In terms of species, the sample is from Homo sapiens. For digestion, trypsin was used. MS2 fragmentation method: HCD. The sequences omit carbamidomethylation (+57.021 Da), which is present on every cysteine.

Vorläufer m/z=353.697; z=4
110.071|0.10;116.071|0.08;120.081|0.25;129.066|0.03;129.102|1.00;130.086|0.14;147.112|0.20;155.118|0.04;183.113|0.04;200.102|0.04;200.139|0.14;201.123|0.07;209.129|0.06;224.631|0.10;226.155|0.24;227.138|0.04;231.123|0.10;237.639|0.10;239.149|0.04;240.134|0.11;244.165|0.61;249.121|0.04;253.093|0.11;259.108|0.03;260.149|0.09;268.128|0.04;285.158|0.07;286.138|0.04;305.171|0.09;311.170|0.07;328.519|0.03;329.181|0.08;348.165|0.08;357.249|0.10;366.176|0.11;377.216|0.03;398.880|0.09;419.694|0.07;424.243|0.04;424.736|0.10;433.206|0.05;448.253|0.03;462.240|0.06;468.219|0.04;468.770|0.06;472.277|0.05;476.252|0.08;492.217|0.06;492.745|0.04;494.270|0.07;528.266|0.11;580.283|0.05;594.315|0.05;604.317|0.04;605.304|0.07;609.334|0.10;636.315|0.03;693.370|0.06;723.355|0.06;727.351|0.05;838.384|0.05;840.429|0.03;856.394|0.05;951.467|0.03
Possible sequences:
  AKEFAQKHDIPK	confident, 99%
PTMs: none; Chemical formula: C64H102N18O18; Matched intensity: 63%; Protein match: Trans-1,2-dihydrobenzene-1,2-diol dehydrogenase (DHDH, Q9UQ10); Protein's organism: Homo sapiens; Measured neutral mass: 1410.759 Da; Stretches of unproven order: A1-K2, A5-K7
Marked peaks:
110.071|0.10 immonium H;116.071|0.08 ?;120.081|0.25 immonium F;129.066|0.03 ?;129.102|1.00 y1-H2O;130.086|0.14 y1-NH3;147.112|0.20 y1;155.118|0.04 ?;183.113|0.04 b2-NH3;200.102|0.04 ?;200.139|0.14 b2;201.123|0.07 ?;209.129|0.06 ?;224.631|0.10 ?;226.155|0.24 y2-H2O;227.138|0.04 y2-NH3;231.123|0.10 ?;237.639|0.10 ?;239.149|0.04 ?;240.134|0.11 ?;244.165|0.61 y2;249.121|0.04 ?;253.093|0.11 ?;259.108|0.03 ?;260.149|0.09 ?;268.128|0.04 ?;285.158|0.07 ?;286.138|0.04 ?;305.171|0.09 y5²⁺;311.170|0.07 b3-H2O;328.519|0.03 ?;329.181|0.08 b3;348.165|0.08 ?;357.249|0.10 y3;366.176|0.11 int(HDI);377.216|0.03 ?;398.880|0.09 ?;419.694|0.07 ?;424.243|0.04 y7-H2O²⁺;424.736|0.10 y7-NH3²⁺;433.206|0.05 ?;448.253|0.03 a4;462.240|0.06 b8-NH3²⁺;468.219|0.04 ?;468.770|0.06 y8²⁺;472.277|0.05 y4;476.252|0.08 b4;492.217|0.06 ?;492.745|0.04 ?;494.270|0.07 int(KHDI);528.266|0.11 b9²⁺;580.283|0.05 ?;594.315|0.05 ?;604.317|0.04 ?;605.304|0.07 ?;609.334|0.10 y5;636.315|0.03 ?;693.370|0.06 ?;723.355|0.06 ?;727.351|0.05 ?;838.384|0.05 ?;840.429|0.03 ?;856.394|0.05 ?;951.467|0.03 ?